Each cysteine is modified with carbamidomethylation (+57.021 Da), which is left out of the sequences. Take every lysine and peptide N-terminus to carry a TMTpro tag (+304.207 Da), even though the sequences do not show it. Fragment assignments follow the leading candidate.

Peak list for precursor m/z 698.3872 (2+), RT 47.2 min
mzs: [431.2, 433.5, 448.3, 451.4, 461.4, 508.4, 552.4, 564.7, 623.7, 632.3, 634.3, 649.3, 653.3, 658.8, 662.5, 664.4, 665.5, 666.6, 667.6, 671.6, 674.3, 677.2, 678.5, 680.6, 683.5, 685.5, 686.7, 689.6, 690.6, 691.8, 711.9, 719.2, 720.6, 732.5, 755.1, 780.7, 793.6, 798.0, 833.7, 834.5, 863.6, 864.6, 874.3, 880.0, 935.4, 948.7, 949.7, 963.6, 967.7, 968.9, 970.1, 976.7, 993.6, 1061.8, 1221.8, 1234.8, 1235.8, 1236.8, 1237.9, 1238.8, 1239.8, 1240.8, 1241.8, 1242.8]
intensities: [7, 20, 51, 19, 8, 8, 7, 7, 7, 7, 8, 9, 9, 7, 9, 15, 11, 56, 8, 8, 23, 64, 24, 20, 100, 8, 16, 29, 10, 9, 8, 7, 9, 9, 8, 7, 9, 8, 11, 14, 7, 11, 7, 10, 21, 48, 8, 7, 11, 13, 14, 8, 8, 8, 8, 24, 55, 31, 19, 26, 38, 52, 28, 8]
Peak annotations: 431.2 is y3-NH3 | 433.5 is a2 | 448.3 is y3 | 461.4 is b2 | 649.3 is b4 | 689.6 is parent-H2O^2+ | 720.6 is b5 | 833.7 is b6 | 834.5 is y7 | 935.4 is y8 | 948.7 is b7 | 949.7 is b7 iso1 | 1061.8 is b8 | 1221.8 is b9
ID: GVTSAIDLCR
Chance of being right: 99%
Runners-up: none
Modifications: only the fixed ones; Elemental formula: C52[13C]7H103N15[15N]2O19S; Precursor mass error: +6.2 ppm; Share of listed intensity explained: 22%; Backbone bonds with an ion: 8 of 9

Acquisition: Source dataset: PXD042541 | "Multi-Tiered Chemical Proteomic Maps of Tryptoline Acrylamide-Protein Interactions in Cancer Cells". In terms of species, the sample is from Homo sapiens. The protease used was trypsin. Fragmentation was carried out by CID. Expect fragment mass errors of up to 0.5 m/z.